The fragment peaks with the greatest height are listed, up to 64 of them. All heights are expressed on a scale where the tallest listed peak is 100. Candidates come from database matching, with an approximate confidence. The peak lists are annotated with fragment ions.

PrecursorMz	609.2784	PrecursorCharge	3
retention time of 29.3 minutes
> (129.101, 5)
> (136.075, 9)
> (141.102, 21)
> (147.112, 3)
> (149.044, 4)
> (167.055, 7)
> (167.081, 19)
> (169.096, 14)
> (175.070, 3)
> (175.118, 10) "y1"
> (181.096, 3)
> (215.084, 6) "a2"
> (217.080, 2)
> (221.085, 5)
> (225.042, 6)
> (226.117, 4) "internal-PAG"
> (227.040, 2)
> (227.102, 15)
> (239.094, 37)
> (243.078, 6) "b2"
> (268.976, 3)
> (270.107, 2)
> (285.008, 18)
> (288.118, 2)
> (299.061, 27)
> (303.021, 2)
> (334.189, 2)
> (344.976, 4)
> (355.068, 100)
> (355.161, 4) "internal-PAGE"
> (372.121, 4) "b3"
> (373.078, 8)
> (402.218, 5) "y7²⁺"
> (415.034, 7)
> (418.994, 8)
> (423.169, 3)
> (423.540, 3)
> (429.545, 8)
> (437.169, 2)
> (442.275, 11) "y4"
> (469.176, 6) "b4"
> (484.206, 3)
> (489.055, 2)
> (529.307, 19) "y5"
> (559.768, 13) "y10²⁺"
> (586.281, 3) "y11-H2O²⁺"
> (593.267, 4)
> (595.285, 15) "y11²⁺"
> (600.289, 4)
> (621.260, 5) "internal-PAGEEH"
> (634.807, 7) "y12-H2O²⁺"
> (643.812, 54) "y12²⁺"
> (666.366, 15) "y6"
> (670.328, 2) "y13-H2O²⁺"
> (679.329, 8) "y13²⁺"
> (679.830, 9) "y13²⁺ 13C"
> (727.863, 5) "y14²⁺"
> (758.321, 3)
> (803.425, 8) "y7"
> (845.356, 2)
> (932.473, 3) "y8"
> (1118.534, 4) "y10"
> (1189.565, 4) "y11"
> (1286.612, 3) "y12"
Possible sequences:
1. [-17.0265]-QMEPAPAGEEHHSPAVR, secure
Error: -4.4 ppm | Matched intensity: 38% | Bonds covered: 12 of 16 | Protein match: Dihydrolipoamide acetyltransferase component of pyruvate dehydrogenase complex (NITMOv2_0058, A0A0K2G6E4)

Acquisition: The origin of the sample is Nitrospira moscoviensis. Sample details: run type: fraction series; strain: M-1; genome: NZ_CP011801.1; material: cells; medium: NOB mineral salts medium with nitrite; setting: membrane bioreactor, steady state; extract: soluble protein fraction, high pH reversed-phase fractionated; fraction: high pH fraction 2. The peptides come from proteins digested with trypsin. Instrument: Q Exactive.